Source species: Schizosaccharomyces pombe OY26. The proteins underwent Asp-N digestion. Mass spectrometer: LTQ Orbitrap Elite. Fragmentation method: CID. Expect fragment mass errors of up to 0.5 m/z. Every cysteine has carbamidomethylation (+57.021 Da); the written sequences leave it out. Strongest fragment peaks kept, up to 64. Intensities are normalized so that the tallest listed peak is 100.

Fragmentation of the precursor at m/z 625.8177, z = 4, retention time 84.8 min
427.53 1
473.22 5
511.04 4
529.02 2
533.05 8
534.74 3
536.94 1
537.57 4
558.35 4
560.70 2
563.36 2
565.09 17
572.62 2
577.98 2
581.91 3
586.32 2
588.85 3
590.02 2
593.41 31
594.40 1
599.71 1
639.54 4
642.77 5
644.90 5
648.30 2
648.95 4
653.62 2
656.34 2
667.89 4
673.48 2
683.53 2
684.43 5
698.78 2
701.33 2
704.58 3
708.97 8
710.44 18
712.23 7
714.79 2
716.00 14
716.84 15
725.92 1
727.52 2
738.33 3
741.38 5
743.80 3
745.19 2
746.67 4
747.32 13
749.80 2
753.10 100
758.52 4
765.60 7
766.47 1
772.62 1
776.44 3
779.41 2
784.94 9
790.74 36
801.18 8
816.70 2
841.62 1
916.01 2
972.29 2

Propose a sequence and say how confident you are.
DHCPAEKGETYQLAKTLGQQLI
Reliability: 99%

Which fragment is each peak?
558.35 → y5
644.90 → b11^2
708.97 → b12^2
710.44 → b6 or b19^3
753.10 → b20^3
790.74 → b21^3
801.18 → b14^2